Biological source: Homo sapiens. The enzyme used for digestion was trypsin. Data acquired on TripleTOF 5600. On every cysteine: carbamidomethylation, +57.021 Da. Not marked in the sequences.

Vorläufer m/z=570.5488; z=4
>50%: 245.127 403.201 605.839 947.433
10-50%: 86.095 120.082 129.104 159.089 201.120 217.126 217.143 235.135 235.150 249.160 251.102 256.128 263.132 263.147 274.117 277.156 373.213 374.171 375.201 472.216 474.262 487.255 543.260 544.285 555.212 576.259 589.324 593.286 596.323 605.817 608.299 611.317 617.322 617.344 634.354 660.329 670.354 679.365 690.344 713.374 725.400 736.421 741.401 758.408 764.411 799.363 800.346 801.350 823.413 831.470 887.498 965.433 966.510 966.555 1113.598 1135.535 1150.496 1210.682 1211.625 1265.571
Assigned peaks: 403.201 = internal-PTGF; 245.127 = b_2-H2O; 679.365 = y_11^2+; 605.817 = y_10^2+; 120.082 = immonium F; 1113.598 = y_9; 611.317 = y_5; 373.213 = y_3; 966.510 = y_8; 129.104 = y_1-H2O; 617.322 = b_6; 474.262 = y_4; 374.171 = internal-PFE; 487.255 = internal-PFEL; 670.354 = y_11-H2O^2+; 758.408 = y_13^2+; 764.411 = b_7; 823.413 = y_14-NH3^2+; 86.095 = immonium L/I; 256.128 = internal-PTG
Leading candidate: VYVPTGFSAFPFELLHTPEK 0.90
Chemical formula: C111H159N23O29; Calculated monoisotopic mass: 2278.1674 Da; Precursor error: -0.6 ppm; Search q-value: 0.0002; From protein: Epoxide hydrolase 1 (EPHX1, P07099); Location: 392-411; Precursor neutral mass: 2278.166 Da; Order not fixed by the main ion series: V1-G6, S8-A9, E13-L15, P18-K20